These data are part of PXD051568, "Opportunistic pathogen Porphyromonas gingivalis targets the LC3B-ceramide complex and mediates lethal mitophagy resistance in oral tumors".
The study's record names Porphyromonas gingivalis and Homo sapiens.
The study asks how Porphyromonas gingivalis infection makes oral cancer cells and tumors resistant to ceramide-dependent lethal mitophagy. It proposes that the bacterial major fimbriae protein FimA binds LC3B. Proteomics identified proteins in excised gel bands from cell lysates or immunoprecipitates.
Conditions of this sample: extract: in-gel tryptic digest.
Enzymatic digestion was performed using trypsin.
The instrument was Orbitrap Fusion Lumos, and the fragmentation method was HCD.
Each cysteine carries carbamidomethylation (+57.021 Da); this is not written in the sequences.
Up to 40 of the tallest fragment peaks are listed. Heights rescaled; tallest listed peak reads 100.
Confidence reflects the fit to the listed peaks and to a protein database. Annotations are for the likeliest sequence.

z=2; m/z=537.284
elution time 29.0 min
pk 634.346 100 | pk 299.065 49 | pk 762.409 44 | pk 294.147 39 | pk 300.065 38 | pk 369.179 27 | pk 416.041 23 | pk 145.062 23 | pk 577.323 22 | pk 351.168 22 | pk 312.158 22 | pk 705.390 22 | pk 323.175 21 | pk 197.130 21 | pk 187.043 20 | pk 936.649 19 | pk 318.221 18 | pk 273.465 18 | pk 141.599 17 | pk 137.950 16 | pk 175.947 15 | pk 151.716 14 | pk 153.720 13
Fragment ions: y5 at 577.323, y6 at 634.346, y7 at 705.390, y8 at 762.409, b3 at 312.158, b4 at 369.179, b3-H2O at 294.147, b4-H2O at 351.168, a2 at 197.130, SG internal at 145.062
Interpretation: (-17.03)-QLSGAGSETLK [0.90]
Modified residues: cyclisation to pyroglutamate on the N-terminus
Monoisotopic mass: 1072.5401 Da
Explained intensity: 55%
Measured neutral mass: 1072.553 Da
Residues whose order the peaks leave open: Q1-S3, S7-K11